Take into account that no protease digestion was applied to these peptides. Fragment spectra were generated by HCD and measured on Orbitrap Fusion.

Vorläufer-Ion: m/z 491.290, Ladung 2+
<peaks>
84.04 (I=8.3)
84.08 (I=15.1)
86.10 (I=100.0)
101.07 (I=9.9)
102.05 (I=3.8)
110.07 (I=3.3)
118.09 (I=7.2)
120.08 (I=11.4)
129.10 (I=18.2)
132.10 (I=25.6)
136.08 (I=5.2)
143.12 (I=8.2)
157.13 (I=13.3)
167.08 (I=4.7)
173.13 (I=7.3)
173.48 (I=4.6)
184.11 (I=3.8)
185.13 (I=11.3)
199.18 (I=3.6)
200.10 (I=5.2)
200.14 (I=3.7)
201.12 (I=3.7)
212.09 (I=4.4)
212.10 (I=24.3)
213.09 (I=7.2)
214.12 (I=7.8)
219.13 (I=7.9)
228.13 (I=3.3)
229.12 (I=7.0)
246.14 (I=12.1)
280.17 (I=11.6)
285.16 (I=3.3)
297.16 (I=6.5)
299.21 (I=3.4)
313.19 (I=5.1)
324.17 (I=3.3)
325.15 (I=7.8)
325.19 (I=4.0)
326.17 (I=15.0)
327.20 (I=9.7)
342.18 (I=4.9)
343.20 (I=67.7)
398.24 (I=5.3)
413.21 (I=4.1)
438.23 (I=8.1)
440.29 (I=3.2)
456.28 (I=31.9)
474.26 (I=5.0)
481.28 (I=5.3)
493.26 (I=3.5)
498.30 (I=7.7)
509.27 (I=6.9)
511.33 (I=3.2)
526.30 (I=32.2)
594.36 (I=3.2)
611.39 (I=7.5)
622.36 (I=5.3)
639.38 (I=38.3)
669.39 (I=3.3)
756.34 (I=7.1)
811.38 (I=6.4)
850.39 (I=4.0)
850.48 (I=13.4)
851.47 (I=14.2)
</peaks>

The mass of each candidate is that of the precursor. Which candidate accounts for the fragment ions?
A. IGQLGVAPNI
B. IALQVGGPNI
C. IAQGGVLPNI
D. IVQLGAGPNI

C
b and y ions matched in the spectrum: 5 for A, 6 for B, 10 for C and 6 for D.

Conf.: 0.99
Identified fragments: Imm-Q-NH3 84.04; Imm-L/I 86.10; Imm-Q 101.07; y1 132.10; a2 157.13; int. PN-CO 184.11; b2 185.13; int. AQ 200.10; int. PN 212.10; int. GGV 214.12; y2-H2O 228.13; y2-NH3 229.12; y2 246.14; b3 313.19; y3-H2O 325.19; y3-NH3 326.17; int. GGVL 327.20; int. QGGV 342.18; y3 343.20; y4 456.28; a6 498.30; b6-NH3 509.27; b6 526.30; a7 611.39; b7-NH3 622.36; b7 639.38; y7 669.39; b9 850.48; y9-NH3 851.47